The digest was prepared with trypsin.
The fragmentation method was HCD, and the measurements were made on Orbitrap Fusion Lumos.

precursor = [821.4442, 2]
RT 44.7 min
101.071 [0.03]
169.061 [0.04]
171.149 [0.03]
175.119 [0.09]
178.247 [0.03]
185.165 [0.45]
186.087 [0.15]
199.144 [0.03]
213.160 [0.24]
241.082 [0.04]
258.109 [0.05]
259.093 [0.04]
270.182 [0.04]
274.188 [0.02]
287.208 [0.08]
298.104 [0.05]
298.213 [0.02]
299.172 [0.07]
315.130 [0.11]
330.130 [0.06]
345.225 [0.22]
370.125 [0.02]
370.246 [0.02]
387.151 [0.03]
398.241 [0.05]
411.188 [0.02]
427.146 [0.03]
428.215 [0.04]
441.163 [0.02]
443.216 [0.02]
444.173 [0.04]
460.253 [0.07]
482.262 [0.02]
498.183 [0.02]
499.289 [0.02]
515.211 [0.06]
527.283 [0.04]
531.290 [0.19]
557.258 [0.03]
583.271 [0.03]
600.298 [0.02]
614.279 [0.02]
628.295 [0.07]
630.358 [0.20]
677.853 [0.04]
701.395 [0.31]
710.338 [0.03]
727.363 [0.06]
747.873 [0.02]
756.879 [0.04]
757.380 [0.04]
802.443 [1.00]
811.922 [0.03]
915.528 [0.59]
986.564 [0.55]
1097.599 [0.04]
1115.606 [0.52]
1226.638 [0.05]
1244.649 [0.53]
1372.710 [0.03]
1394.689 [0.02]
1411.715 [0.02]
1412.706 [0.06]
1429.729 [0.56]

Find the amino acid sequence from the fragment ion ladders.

The precursor ion at m/z 821.4442 carries charge 2+, so its neutral mass is 1640.874 Da.

y-ion ladder, read starting at the C-terminus, from H2O plus a proton (19.018):
y1 175.119: +156.101 = R
y2 274.188: +99.069 = V
y3 345.225: +71.037 = A
y4 460.253: +115.028 = D
y5 531.290: +71.037 = A
y6 630.358: +99.068 = V
y7 701.395: +71.037 = A
y8 802.443: +101.048 = T
y9 915.528: +113.085 = L/I
y10 986.564: +71.036 = A
y11 1115.606: +129.042 = E
y12 1244.649: +129.043 = E
y13 1372.710: +128.061 = Q
y14 1429.729: +57.019 = G
Gap from the last y ion to MH+: 212.15 = a gap (could be L/I + V, in either order)

Reading from the N-terminal end, the b series starts at a proton (1.007):
b2 213.160: +212.153 = a gap (could be L/I + V, in either order)
b3 270.182: +57.022 = G
b4 398.241: +128.059 = Q
b5 527.283: +129.042 = E
b7 727.363: +200.080 = a gap (could be A + E, in either order)

From these steps alone: [gap 212.153]GQEEALTAVADAVR. Any L could be I.

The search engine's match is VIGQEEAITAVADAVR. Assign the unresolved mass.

212.153 = VI (calculated 212.152)
The whole peptide comes to 1640.873 Da, against 1640.874 measured.

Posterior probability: 99%
Labelled peaks:
y1 175.12
y2 274.19
y3 345.23
y4 460.25
y5 531.29
y6 630.36
y7 701.40
y8 802.44
y9 915.53
y10 986.56
y11 1115.61
y12 1244.65
y13 1372.71
y14 1429.73
b2 213.16
b3 270.18
b4 398.24
b5 527.28
b7 727.36
y11-H2O 1097.60
y12-H2O 1226.64
y13-H2O^2+ 677.85
y14-H2O 1411.72
y14-NH3 1412.71
b7-NH3 710.34
a2 185.17
a4 370.25
a5 499.29
int GQ 186.09
int EE-H2O 241.08
int QE 258.11
int EE 259.09
int IGQ 299.17
int GQE 315.13
int EEA 330.13
int QEE 387.15
int IGQE 428.22
int EEAI 443.22
int GQEE 444.17
immonium Q 101.07